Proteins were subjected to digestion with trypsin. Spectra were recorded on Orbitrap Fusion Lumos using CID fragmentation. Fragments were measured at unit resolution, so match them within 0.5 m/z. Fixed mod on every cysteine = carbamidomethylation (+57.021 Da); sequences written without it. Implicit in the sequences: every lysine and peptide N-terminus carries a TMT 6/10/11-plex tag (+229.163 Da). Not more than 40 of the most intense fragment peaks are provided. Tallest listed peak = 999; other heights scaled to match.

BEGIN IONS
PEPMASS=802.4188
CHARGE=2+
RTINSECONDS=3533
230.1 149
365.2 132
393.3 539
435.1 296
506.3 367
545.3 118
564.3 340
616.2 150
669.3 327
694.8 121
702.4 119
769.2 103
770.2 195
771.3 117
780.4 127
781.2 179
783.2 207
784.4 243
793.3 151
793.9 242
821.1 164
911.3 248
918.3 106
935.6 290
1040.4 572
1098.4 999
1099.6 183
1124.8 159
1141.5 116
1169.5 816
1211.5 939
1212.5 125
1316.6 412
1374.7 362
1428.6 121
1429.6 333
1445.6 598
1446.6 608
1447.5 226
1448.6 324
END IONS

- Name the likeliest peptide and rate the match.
  1. YIYNQEEFLR | secure, 99%

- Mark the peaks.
  365.2 [a1+], 393.3 [b1+], 435.1 [y3+], 506.3 [b2+], 564.3 [y4+], 669.3 [b3+], 783.2 [b4+], 793.3 [precursor-H2O++], 821.1 [y6+], 911.3 [b5+], 918.3 [y7-NH3+], 935.6 [y7+], 1040.4 [b6+], 1098.4 [y8+], 1099.6 [y8+ isotope], 1141.5 [a7+], 1169.5 [b7+], 1211.5 [y9+], 1212.5 [y9+ isotope], 1316.6 [b8+], 1429.6 [b9+]

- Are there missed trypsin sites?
  Missed cleavages: none.

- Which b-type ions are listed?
  b1, b2, b3, b4, b5, b6, b7, b8 and b9.

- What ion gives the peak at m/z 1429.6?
  The peak at m/z 1429.6 belongs to b9+, i.e. the first 9 residues (YIYNQEEFL), charge 1+.

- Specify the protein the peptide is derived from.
  SLA class II histocompatibility antigen, DQ haplotype D beta chain (P15983), residues 59 to 68 (shared; other genes: 6).